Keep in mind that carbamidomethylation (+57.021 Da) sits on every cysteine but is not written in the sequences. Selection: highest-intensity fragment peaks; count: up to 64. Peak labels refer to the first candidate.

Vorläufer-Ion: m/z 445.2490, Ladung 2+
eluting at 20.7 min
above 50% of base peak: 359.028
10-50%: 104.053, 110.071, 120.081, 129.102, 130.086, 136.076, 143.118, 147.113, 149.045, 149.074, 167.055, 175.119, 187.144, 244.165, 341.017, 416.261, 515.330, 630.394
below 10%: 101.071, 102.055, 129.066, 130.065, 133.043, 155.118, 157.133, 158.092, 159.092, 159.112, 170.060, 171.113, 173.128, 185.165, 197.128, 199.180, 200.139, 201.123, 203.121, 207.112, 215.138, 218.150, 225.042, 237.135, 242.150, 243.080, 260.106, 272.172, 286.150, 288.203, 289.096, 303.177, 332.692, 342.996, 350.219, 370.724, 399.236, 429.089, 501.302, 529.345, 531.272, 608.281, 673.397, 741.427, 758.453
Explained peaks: 175.119 -> y1; 288.203 -> y2; 416.261 -> y3; 529.345 -> y4; 630.394 -> y5; 758.453 -> y6; 260.106 -> b2; 158.092 -> y1-NH3; 399.236 -> y3-NH3; 741.427 -> y6-NH3; 370.724 -> y6-H2O^2+; 243.080 -> b2-NH3; 101.071 -> imm. Q; 104.053 -> imm. M
Possible peptides: {"MQTLQLR": 0.99}
Mods: none
Formula: C37H68N12O11S
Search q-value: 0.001
Order taken from the database: none

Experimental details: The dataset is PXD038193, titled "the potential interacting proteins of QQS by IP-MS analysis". The sample material stems from Arabidopsis thaliana. Sample details: material: anthers; time: flower stage 12-15; genotype: QQS overexpression (35S:QQS-Flag); extract: anti-FLAG immunoprecipitation. Protein cleavage by trypsin. Instrument: LTQ, HCD.